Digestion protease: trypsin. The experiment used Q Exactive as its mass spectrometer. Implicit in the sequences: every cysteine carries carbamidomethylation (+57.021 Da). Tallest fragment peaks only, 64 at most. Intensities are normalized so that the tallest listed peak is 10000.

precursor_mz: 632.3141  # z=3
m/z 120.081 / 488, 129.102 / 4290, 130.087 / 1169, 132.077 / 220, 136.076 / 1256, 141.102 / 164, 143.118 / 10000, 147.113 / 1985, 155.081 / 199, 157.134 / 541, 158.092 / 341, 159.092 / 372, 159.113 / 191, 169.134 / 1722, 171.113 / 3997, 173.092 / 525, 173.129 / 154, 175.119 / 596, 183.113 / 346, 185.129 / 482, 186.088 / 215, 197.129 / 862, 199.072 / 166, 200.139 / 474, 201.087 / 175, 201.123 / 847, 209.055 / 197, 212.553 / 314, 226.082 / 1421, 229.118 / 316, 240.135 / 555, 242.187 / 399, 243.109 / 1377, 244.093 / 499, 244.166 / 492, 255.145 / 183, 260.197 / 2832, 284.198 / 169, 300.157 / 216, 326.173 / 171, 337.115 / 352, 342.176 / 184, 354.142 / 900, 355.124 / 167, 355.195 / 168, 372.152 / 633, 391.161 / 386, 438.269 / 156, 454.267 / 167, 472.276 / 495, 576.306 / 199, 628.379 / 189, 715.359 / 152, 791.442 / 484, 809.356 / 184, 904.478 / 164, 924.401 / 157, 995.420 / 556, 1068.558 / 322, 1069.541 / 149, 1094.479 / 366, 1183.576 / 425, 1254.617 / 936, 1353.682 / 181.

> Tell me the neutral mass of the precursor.
Mass (neutral) 1893.920 Da, computed as (m/z − 1.00728) × 3.

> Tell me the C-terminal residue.
K, lysine.

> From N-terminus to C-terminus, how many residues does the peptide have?
Residue count: 16.

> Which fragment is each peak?
a2 143.118
y1-H2O 129.102
b2 171.113
y2 260.197
y1 147.113
int. EN-H2O 226.082
int. NQ 243.109
Y immonium 136.076
y1-NH3 130.087
y10 1254.617
int. ENQ-H2O 354.142
int. VE-CO 201.123
int. ENQ 372.152
int. EN 244.093
y4 472.276
y6 791.442
y9 1183.576
y2-H2O 242.187
y8 1068.558
int. VE 229.118
b3 300.157
y5 628.379
int. NQV 342.176
y11 1353.682
int. PDL 326.173
y4-H2O 454.267
b9-NH3 924.401

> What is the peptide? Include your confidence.
AVENQVADNYYRPDLK
Match probability: 0.99

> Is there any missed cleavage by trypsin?
No.